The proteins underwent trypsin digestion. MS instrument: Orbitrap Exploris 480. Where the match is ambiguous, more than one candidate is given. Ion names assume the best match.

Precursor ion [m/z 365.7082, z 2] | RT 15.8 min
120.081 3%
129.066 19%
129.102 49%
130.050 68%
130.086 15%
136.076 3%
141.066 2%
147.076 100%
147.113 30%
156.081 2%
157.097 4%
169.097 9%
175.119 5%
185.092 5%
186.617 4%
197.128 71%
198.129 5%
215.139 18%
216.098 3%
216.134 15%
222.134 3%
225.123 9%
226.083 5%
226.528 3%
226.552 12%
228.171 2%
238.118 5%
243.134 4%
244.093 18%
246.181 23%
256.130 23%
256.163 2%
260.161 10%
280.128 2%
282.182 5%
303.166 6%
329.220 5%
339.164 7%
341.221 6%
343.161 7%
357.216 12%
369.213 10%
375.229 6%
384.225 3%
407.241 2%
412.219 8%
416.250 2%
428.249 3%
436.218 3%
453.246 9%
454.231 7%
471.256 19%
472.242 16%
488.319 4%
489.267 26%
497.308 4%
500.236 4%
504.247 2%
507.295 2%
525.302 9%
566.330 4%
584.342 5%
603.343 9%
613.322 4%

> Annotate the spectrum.
y1-H2O at 129.066, y1-NH3 at 130.050, y1 at 147.076, b2 at 216.134, int. SPA-H2O at 238.118, y2-NH3 at 243.134, int. SPA at 256.130, y2 at 260.161, int. PAL at 282.182, b3 at 303.166, int. SPAL at 369.213, int. KSPA at 384.225, y4 at 428.249, b5-H2O at 453.246, b5-NH3 at 454.231, b5 at 471.256, b6-H2O at 566.330, b6 at 584.342

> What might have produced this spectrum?
SKSPALQ, good

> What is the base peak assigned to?
m/z 147.076, ion y1, the last residue (Q), charge 1+.

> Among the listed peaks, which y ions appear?
y1, y2 and y4.

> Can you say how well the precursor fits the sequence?
The computed m/z is 365.7083; the error is therefore -0.4 ppm.

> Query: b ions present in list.
b2, b3, b5 and b6.